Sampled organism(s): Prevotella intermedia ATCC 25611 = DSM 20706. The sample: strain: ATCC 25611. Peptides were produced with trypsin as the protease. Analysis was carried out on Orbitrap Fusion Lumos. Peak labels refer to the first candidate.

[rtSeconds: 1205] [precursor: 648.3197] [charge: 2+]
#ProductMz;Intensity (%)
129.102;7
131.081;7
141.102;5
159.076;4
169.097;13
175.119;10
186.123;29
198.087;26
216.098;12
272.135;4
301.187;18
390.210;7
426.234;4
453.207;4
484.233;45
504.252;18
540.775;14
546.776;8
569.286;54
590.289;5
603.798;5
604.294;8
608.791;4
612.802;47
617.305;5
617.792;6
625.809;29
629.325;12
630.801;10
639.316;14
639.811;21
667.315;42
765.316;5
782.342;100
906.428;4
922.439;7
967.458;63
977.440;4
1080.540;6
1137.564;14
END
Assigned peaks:
ion	m/z
a2	131.081
b2	159.076
y1	175.119
b3-H2O	198.087
b3	216.098
y2-NH3	272.135
y3	390.210
y7^2	484.233
y4	504.252
y8^2	540.775
y9^2	569.286
y10-H2O^2	603.798
y10-NH3^2	604.294
y10^2	612.802
b6	629.325
prec-H2O^2	639.316
prec-NH3^2	639.811
y5	667.315
y6-NH3	765.316
y6	782.342
b8	906.428
y7	967.458
y8	1080.540
y9	1137.564
Match: ASGLK(cam)DYNTNR
Probability: 90%
Next best: none in contention
PTMs: carbamidomethylation on K5
Elemental formula: C53H86N18O20
Error: -1.3 ppm
Explained intensity: 77%
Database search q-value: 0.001
Residues the ladder does not order: T9-N10